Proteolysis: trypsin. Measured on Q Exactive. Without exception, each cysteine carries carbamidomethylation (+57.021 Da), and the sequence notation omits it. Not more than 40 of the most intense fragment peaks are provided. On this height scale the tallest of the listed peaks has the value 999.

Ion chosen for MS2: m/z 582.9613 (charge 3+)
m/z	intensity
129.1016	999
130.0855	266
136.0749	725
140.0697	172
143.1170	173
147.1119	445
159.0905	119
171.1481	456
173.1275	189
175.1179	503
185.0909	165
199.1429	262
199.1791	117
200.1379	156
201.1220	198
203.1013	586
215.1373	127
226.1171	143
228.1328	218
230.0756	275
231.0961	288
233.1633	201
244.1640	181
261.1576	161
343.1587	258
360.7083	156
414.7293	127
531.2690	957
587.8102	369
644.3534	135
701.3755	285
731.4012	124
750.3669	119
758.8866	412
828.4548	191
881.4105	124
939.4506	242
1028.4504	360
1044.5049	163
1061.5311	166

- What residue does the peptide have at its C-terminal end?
  It is arginine (R).

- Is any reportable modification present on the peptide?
  No, there is none to report.

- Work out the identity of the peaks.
  y8 2+ at 531.27, a2 at 203.10, y1 at 175.12, y12 2+ at 758.89, y9 2+ at 587.81, b2 at 231.10, y11 2+ at 701.38, int. DNL at 343.16, y8 at 1061.53, y8-NH3 at 1044.50, y5 2+ at 360.71, y10 2+ at 644.35, y12-NH3 2+ at 750.37

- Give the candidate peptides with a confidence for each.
  TEDNLIPEDEFLRR - 99%

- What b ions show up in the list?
  b2.